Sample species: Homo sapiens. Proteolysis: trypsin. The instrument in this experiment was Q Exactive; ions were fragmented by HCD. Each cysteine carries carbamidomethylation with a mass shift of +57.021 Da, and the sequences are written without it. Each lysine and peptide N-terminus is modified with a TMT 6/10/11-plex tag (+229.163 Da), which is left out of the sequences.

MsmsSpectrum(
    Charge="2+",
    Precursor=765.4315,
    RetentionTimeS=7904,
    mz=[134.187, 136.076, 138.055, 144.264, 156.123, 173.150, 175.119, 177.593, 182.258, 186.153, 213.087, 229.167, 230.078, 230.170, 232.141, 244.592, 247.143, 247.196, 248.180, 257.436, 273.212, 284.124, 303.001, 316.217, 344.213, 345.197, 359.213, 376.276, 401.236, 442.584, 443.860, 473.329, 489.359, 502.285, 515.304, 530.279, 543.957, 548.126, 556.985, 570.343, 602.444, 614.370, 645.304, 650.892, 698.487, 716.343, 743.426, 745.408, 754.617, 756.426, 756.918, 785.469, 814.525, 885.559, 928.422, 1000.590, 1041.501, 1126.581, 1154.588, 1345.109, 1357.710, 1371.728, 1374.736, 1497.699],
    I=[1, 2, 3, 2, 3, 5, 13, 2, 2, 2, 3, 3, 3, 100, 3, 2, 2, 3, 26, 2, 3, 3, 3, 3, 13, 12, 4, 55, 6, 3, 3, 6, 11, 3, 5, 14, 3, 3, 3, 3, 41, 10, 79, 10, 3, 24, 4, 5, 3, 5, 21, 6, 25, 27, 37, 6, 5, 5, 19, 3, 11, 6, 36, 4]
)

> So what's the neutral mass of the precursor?
It comes to 1528.848 Da, via (m/z − 1.00728) × 2.

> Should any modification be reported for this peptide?
No, nothing to report.

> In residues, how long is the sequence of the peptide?
The peptide is 10 residues long.

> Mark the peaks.
213.087	int PD
230.170	intact tag
284.124	int DAP
316.217	a1
344.213	b1
376.276	y1
401.236	b2
489.359	y2
502.285	a3
530.279	b3
602.444	y3
645.304	b4
716.343	b5
756.426	p-H2O(2+)
756.918	p-NH3(2+)
814.525	y5
885.559	y6
928.422	b7
1000.590	y7
1041.501	b8
1154.588	b9

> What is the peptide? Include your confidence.
1) NGEDAPDLLK, probability 0.99

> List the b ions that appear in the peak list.
b1, b2, b3, b4, b5, b7, b8 and b9.